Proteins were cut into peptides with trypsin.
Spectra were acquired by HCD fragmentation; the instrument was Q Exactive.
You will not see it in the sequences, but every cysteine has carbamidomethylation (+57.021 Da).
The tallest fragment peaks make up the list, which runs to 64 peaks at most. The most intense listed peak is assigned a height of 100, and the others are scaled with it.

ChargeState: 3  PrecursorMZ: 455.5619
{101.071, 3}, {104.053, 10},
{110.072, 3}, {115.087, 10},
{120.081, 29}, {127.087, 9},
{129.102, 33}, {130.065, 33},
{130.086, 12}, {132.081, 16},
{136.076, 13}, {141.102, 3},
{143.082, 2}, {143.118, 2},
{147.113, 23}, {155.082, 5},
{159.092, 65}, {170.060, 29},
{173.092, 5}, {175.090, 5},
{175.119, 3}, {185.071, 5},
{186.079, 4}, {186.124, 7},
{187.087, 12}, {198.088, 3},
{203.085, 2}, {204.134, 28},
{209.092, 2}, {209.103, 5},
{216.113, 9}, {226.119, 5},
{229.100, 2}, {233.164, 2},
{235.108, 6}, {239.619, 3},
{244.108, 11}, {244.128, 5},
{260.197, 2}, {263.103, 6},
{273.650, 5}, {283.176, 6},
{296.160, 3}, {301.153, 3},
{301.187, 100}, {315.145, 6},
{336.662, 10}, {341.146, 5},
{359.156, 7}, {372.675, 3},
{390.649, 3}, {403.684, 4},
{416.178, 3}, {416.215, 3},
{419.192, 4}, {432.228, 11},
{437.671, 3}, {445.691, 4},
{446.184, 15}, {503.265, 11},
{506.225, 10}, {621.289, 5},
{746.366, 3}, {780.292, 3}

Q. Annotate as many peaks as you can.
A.
immonium M 104.053
immonium F 120.081
internal PG-CO 127.087
y1-H2O 129.102
y1-NH3 130.086
y1 147.113
internal PG 155.082
immonium W 159.092
internal AM-CO 175.090
y2-H2O 186.124
internal AM 203.085
y2 204.134
internal GW-CO 216.113
b2-H2O 226.119
internal MP 229.100
internal DF-CO 235.108
internal GW 244.108
b2 244.128
internal DF 263.103
y3-H2O 283.176
b5-H2O^2 301.153
y3 301.187
internal GWA 315.145
y6-NH3^2 336.662
b3-H2O 341.146
b3 359.156
y4 432.228
internal GWAM 446.184
y5 503.265
b4 506.225
y7 746.366

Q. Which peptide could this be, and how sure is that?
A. DKDFLGWAMPGK
Est. probability: 99%
Next best: none found

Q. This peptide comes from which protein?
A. Na(+)-translocating NADH-quinone reductase subunit A (nqrA, Q75R64), residues 331 to 342.